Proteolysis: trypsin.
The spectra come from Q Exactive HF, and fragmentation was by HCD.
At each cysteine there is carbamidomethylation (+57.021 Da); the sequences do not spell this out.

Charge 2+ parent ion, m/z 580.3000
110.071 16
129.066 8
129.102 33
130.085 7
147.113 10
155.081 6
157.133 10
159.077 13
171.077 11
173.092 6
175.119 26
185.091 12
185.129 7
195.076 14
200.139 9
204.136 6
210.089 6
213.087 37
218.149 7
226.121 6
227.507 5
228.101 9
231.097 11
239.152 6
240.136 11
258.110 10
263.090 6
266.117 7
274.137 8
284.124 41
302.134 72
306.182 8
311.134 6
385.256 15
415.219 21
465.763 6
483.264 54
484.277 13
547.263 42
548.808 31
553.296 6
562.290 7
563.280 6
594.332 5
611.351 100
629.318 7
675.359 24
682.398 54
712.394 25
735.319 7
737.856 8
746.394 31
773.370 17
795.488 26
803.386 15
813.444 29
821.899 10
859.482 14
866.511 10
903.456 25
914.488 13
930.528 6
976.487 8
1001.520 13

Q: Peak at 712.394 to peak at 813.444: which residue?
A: The gap equals 101.050 and corresponds to threonine (T), which has a residue mass of 101.048.

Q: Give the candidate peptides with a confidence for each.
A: ASSTTTPEPIR
Estimated confidence: 0.99

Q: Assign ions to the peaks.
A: 611.351 is y5, 813.444 is y7, 175.119 is y1, 712.394 is y6, 385.256 is y3, 159.077 is b2, 914.488 is y8, 1001.520 is y9, 228.101 is b3-H2O, 306.182 is y5 2+, 594.332 is y5-NH3